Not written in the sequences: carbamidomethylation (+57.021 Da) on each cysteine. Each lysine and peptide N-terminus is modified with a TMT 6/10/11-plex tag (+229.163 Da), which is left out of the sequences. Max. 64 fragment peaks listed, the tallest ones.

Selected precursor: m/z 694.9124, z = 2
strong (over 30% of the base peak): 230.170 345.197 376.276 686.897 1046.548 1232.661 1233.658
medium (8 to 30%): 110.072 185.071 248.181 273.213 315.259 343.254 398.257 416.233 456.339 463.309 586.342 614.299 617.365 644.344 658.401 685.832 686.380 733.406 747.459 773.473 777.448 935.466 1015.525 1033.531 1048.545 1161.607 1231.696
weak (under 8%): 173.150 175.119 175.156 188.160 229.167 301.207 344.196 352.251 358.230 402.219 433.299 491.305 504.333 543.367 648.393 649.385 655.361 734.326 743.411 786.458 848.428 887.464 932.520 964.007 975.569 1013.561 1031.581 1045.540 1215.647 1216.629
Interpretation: QVENVVDK - probable
Matched intensity: 20% | Cleavages seen: 5 of 7 | Taxon: Rattus norvegicus
Peaks accounted for: 376.276 y1+; 491.305 y2+; 932.520 y6+; 1031.581 y7+; 358.230 b1+; 586.342 b3+; 1013.561 b7+; 786.458 y5-NH3+; 230.170 intact tag

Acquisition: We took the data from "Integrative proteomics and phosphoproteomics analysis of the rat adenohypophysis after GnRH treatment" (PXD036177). Organism: Rattus norvegicus. Conditions of this sample: material: adenohypophysis; multiplexed conditions: negative control and GnRH (gonadorelin) treated. Cleavage enzyme: trypsin. Precursors were fragmented using HCD; instrument: Q Exactive HF.